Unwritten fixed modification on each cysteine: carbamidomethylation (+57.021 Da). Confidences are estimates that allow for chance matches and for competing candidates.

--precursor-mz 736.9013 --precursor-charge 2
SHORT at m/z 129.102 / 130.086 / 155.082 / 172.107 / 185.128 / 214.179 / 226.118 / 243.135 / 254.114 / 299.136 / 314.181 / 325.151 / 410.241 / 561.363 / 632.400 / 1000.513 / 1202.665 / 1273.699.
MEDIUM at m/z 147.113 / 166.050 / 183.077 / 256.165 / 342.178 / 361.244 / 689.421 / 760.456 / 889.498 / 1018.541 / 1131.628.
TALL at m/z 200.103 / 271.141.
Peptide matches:
  AQAALQ[Deamidated]EAGATVTLK [99%]
Monoisotopic mass: 1471.7882 Da
Backbone bonds with an ion: 11 of 14
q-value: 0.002
Identified fragments: 147.113 -> y(1), 361.244 -> y(3), 561.363 -> y(5), 632.400 -> y(6), 689.421 -> y(7), 760.456 -> y(8), 889.498 -> y(9), 1018.541 -> y(10), 1131.628 -> y(11), 1202.665 -> y(12), 1273.699 -> y(13), 200.103 -> b(2), 271.141 -> b(3), 342.178 -> b(4), 129.102 -> y(1)-H2O, 130.086 -> y(1)-NH3, 183.077 -> b(2)-NH3, 254.114 -> b(3)-NH3, 325.151 -> b(4)-NH3, 172.107 -> a(2), 314.181 -> a(4), 185.128 -> internal-AL, 243.135 -> internal-LQ[Deamidated], 256.165 -> internal-AAL

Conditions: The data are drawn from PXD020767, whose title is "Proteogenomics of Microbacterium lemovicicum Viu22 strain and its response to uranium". In terms of species, the sample is from Microbacterium sp. LEw-1055. Recorded for this sample: strain: Viu22. Peptides were produced with trypsin as the protease. Instrument | Q Exactive HF.